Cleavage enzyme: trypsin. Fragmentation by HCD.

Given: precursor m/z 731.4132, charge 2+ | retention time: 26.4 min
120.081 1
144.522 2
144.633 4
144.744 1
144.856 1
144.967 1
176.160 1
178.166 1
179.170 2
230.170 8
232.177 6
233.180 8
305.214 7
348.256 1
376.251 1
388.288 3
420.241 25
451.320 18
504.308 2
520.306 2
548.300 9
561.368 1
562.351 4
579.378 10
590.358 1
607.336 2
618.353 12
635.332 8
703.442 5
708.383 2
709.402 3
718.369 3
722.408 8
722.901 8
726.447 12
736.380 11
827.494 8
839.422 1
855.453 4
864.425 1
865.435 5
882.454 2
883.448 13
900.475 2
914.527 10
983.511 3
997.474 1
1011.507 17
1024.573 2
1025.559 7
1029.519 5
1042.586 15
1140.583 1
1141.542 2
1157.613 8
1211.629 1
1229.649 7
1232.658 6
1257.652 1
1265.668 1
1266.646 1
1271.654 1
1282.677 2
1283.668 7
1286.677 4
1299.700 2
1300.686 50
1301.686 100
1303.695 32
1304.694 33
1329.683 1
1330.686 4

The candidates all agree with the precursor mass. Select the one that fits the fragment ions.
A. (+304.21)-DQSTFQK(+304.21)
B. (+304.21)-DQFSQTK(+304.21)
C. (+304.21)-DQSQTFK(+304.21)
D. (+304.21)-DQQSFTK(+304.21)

(+304.21)-DQSTFQK(+304.21), choice A. Matched b and y ions by option: 12 for A, 6 for B, 9 for C and 6 for D.

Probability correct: 0.99
Assignments:
y1	451.320
y2	579.378
y3	726.447
y4	827.494
y5	914.527
y6	1042.586
b1	420.241
b2	548.300
b3	635.332
b4	736.380
b5	883.448
b6	1011.507
y2-18	561.368
y2-17	562.351
y6-18	1024.573
y6-17	1025.559
b4-18	718.369
b5-18	865.435
a2	520.306
a3	607.336
a4	708.383
a5	855.453
a6	983.511
precursor-18(2+)	722.408
precursor-17(2+)	722.901
imm. F	120.081
whole tag	305.214